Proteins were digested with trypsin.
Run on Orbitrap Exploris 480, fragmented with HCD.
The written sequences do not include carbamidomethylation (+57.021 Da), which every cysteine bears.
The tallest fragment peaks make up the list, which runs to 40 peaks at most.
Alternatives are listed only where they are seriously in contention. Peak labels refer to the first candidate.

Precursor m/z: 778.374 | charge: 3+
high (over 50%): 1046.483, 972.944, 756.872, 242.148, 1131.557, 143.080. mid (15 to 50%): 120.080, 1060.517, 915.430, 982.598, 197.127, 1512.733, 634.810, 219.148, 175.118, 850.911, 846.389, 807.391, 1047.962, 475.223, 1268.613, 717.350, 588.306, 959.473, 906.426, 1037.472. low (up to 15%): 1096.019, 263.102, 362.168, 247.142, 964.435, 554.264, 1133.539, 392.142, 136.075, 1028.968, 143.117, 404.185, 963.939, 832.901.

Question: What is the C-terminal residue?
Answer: R = arginine.

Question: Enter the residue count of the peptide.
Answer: Residues: 21.

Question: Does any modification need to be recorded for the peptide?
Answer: No, none.

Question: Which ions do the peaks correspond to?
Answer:
- 175.118: y1 +R
- 404.185: y3 +ND
- 475.223: y4 +A
- 588.306: y5 +L
- 717.350: y6 +E
- 846.389: y7 +E
- 959.473: y8 +L
- 1060.517: y9 +T
- 1131.557: y10 +A
- 1268.613: y11 +H
- 634.810: y11^2+
- 1512.733: y13 +PF
- 756.872: y13^2+
- 807.391: y14^2+ +T
- 850.911: y15^2+ +S
- 915.430: y16^2+ +E
- 972.944: y17^2+ +D
- 1046.483: y18^2+ +F
- 1096.019: y19^2+ +V
- 143.080: b2 +AA
- 242.148: b3 +V
- 906.426: y16-H2O^2+
- 963.939: y17-H2O^2+
- 964.435: y17-NH3^2+
- 1037.472: y18-H2O^2+
- 219.148: internal VF-CO
- 247.142: internal VF
- 263.102: internal FD
- 362.168: internal VFD
- 392.142: internal FDE
- 120.080: imm F

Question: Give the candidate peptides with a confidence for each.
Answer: AAVFDESTPFHATLEELANDR
Match confidence: 0.99

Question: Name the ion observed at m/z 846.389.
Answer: The signal at m/z 846.389 corresponds to y7, namely the last 7 residues (EELANDR), charge 1+.

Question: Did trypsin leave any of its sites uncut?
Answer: Missed cleavages: none.